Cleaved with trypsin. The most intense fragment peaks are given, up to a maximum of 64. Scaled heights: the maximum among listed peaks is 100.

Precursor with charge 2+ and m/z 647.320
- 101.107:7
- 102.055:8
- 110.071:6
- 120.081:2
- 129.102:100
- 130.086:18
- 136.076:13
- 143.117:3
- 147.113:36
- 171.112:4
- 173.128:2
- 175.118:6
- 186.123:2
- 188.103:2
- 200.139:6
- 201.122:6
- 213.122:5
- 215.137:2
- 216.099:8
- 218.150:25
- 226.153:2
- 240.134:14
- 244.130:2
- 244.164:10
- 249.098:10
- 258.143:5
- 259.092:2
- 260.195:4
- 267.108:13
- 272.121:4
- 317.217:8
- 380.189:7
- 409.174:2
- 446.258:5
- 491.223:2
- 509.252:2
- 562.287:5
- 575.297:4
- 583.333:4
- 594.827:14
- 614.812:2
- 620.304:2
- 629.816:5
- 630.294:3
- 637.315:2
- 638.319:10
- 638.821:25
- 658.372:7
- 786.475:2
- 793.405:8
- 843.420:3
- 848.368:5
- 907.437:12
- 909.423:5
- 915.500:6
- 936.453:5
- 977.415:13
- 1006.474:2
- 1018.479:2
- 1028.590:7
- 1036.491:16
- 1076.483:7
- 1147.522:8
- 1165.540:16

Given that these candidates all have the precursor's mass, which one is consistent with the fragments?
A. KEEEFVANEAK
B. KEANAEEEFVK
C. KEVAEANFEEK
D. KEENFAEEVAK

Candidate D: KEENFAEEVAK.

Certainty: 99%
Annotated peaks:
101.107 a1
102.055 E immonium
120.081 F immonium
129.102 y1-18
130.086 y1-17
143.117 internal VA-28
147.113 y1
171.112 internal VA
200.139 y2-18
201.122 y2-17
218.150 y2
240.134 b2-18
258.143 b2
259.092 internal EE
317.217 y3
446.258 y4
575.297 y5
630.294 b5-18
638.319 prec-18(2+)
793.405 y7
848.368 b7
907.437 y8
977.415 b8
1018.479 y9-18
1036.491 y9
1076.483 b9
1147.522 b10
1165.540 y10